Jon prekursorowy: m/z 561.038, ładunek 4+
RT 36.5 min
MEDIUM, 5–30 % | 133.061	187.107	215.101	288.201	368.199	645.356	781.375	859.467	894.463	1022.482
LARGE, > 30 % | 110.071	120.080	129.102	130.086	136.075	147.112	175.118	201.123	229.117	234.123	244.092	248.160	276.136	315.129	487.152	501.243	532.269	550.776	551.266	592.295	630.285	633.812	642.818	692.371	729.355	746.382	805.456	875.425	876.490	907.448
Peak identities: 175.118 y1 +R, 501.243 y3 +YY, 630.285 y4 +E, 729.355 y5 +V, 550.776 b9++, 592.295 b10-H2O++, 642.818 b11-H2O++, 110.071 immonium H, 136.075 immonium Y
Best candidate: TRLEAYHTQTTPLVEYYR [90%]
Mods: none | Calculated mass: 2240.1226 Da | Bond coverage: 5 of 17 | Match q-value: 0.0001 | Taxon: Mus musculus | Order not fixed by the main ion series: T1-Q9, T10-L13

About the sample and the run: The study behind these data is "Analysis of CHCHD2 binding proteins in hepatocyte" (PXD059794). The biological material was derived from Mus musculus. The sample: material: primary hepatocytes; genotype: overexpression of human CHCHD2 (adenovirus); extract: co-immunoprecipitation eluate. Proteins were subjected to digestion with trypsin. Spectra from Q Exactive HF.